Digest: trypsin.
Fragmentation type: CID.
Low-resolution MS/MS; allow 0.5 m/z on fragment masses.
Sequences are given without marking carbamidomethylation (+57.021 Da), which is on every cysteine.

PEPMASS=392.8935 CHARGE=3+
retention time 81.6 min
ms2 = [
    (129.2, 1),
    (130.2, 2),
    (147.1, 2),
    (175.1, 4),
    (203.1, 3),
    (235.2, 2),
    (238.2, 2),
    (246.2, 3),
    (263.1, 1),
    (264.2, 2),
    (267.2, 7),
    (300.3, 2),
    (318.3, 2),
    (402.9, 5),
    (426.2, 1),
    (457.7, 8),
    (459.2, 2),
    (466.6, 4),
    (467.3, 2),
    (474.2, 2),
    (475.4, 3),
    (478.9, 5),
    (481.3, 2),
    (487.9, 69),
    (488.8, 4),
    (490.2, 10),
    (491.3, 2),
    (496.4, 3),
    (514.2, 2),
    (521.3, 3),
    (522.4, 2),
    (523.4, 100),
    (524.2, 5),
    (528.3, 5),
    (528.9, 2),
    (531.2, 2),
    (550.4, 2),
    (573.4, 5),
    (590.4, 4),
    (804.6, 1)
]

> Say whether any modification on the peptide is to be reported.
The answer is no.

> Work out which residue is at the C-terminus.
Lysine (K)

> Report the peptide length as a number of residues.
Residues: 11.

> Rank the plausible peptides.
{"MAGLTLDSLKK": "confident"}

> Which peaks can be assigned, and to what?
175.1 -> a2 | 203.1 -> b2 | 402.9 -> y7++ | 475.4 -> y4 | 478.9 -> y9-H2O++ | 487.9 -> y9++ | 523.4 -> y10++ | 573.4 -> y5-NH3 | 590.4 -> y5

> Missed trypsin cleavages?
1: after K10.